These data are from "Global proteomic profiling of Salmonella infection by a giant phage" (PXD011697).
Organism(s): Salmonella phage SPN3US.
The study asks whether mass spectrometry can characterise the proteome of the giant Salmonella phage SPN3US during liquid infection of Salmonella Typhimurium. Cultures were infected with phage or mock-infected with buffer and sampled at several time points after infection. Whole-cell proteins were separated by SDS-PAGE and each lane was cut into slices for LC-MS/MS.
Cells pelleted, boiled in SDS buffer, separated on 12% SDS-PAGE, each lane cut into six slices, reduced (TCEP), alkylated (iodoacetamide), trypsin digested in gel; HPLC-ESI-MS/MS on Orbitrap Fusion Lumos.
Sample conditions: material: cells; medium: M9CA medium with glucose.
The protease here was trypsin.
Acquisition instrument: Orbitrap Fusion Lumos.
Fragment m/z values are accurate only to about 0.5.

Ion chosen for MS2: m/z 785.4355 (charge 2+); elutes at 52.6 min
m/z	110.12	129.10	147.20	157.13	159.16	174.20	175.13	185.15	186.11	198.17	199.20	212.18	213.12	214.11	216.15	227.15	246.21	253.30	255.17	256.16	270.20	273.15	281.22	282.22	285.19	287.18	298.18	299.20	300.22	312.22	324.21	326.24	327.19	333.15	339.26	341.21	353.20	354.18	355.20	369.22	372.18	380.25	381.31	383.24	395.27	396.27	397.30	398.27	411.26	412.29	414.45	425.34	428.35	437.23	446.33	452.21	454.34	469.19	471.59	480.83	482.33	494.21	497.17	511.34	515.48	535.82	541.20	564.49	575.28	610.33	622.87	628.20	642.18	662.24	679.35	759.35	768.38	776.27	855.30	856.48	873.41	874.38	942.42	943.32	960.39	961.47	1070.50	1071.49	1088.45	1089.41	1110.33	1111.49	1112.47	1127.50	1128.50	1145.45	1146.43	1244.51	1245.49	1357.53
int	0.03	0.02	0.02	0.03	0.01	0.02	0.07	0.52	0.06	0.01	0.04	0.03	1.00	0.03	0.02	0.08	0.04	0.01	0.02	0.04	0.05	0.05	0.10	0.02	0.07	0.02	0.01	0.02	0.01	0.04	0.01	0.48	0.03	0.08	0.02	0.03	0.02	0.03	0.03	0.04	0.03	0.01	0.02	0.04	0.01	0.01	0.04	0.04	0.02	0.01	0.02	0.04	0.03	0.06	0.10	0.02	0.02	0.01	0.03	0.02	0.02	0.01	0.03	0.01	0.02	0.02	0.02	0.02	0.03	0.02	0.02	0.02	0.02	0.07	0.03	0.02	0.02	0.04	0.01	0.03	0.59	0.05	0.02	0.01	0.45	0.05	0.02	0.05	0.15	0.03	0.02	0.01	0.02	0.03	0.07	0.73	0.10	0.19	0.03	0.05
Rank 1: VLLVGQSPNSELSAR
Confidence: confident
Chemical formula: C67H116N20O23
Backbone bonds with an ion: 12 of 14
Observed mass: 1568.856 Da
Order taken from the database: V1-L2, P8-N9
Peaks accounted for:
213.12 → b2
1145.45 → y11
873.41 → y8
185.15 → a2
326.24 → b3
960.39 → y9
1244.51 → y12
1088.45 → y10
446.33 → y4
1146.43 → y11 isotope
333.15 → y3
1128.50 → y11-NH3
662.24 → y6
175.13 → y1
437.23 → y8++
874.38 → y8 isotope
961.47 → y9 isotope
1071.49 → y10-NH3
425.34 → b4
246.21 → y2
397.30 → a4
1245.49 → y12 isotope
157.13 → y1-H2O
575.28 → y5
1127.50 → y11-H2O
1089.41 → y10 isotope
1070.50 → y10-H2O
480.83 → y9++
942.42 → y9-H2O
943.32 → y9-H2O isotope